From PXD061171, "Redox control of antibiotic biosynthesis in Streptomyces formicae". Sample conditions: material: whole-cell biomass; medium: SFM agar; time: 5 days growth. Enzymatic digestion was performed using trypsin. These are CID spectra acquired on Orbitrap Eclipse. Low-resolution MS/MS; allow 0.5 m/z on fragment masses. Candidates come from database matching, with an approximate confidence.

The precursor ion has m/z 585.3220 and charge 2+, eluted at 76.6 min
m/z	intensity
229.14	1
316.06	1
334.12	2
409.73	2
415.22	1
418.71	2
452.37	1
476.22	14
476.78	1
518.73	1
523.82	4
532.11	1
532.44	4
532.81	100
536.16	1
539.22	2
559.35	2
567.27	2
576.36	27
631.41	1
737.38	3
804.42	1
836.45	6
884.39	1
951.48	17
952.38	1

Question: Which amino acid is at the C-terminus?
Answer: It is serine (S).

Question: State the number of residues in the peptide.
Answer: The peptide is 8 residues long.

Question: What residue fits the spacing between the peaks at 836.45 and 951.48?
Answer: That is a gap of 115.03, so it matches aspartate (D) (residue mass 115.03).

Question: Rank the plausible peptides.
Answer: (tmtpro)-FSPTVDLS
Match probability: 99%

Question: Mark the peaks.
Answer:
mz,ion
334.12,y3
539.22,b2
576.36,parent-H2O++
737.38,b4
836.45,b5
951.48,b6
952.38,b6 M+1